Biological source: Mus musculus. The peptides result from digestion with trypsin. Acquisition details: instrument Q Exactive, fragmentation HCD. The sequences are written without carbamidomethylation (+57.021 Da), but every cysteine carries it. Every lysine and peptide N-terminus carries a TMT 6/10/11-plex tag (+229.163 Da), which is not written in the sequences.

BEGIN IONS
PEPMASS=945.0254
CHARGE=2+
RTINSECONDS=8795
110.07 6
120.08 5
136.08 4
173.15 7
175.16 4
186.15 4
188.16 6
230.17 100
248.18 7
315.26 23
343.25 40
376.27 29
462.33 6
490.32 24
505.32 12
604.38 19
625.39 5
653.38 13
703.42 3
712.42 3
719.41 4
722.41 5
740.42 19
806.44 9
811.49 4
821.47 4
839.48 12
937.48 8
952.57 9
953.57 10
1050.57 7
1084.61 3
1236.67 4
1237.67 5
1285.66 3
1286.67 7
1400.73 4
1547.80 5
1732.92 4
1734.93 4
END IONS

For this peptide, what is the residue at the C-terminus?
Lysine, written K.

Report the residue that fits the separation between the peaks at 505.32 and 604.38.
The step is 99.06; valine (V) has residue mass 99.07 and matches it.

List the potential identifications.
LFYSVLMSDVEK [almost certain, 99%]

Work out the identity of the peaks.
120.08 F immonium, 136.08 Y immonium, 230.17 whole tag, 315.26 a1, 343.25 b1, 376.27 y1, 462.33 a2, 490.32 b2, 505.32 y2, 604.38 y3, 625.39 a3, 653.38 b3, 712.42 a4, 719.41 y4, 722.41 b4-H2O, 740.42 b4, 806.44 y5, 811.49 a5, 821.47 b5-H2O, 839.48 b5, 937.48 y6, 952.57 b6, 953.57 b6 isotope, 1050.57 y7, 1236.67 y9, 1237.67 y9 isotope, 1285.66 b9